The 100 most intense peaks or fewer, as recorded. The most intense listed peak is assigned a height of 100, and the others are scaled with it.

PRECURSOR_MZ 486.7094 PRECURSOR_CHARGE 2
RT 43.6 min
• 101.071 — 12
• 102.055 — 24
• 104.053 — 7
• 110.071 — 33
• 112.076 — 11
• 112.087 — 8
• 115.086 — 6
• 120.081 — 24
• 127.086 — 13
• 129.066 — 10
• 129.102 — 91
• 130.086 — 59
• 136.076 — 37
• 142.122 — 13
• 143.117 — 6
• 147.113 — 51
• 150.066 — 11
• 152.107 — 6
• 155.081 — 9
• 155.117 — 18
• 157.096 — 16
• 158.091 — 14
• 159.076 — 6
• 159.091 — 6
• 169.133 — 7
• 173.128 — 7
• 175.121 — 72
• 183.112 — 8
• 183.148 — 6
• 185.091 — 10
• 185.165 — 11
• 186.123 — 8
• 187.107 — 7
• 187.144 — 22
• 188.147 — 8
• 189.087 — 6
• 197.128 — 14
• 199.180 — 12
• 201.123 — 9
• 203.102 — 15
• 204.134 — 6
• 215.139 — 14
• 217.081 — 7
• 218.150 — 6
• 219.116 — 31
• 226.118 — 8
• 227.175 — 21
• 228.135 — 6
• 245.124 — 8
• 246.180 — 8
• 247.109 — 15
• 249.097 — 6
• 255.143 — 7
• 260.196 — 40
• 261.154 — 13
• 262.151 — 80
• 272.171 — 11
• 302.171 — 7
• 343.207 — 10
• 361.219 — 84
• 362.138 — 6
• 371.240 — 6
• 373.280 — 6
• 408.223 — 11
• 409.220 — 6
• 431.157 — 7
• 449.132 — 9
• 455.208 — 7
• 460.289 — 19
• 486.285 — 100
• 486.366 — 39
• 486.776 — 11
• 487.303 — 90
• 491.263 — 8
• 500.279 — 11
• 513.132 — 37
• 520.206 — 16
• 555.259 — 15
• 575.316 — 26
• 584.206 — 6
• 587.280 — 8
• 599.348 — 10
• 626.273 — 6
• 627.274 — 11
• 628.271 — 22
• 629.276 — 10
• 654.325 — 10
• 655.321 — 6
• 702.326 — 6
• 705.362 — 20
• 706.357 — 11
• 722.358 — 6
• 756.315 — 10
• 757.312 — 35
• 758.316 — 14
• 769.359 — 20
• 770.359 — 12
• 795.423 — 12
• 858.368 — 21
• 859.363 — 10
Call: M[+15.9949]VC[+47.9847]DVVSR (90%)
Calculated monoisotopic mass: 971.4052 Da
Precursor error: -1.0 ppm
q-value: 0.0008
Protein: Guanine nucleotide-binding protein G(o) subunit alpha (Gnao1, P18872)
Residues: 106-113
Precursor neutral mass: 971.404 Da
Order taken from the database: M1-V2
Peak assignments: [(104.053, "Imm-M"), (112.087, "Imm-R-NH3"), (158.091, "y1-NH3"), (175.121, "y1"), (183.112, "b2-CH4SO"), (219.116, "a2"), (245.124, "y2-NH3"), (247.109, "b2"), (262.151, "y2"), (343.207, "y3-H2O"), (361.219, "y3"), (449.132, "b4-CH4SO"), (460.289, "y4"), (513.132, "b4"), (575.316, "y5")]

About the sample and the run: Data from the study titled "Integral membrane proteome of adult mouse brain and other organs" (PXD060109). The sample material stems from Mus musculus. Sample conditions: genotype: wild type; material: forebrain; extract: integral membrane fraction (carbonate-extracted); time: adult. Proteolytic enzyme: trypsin.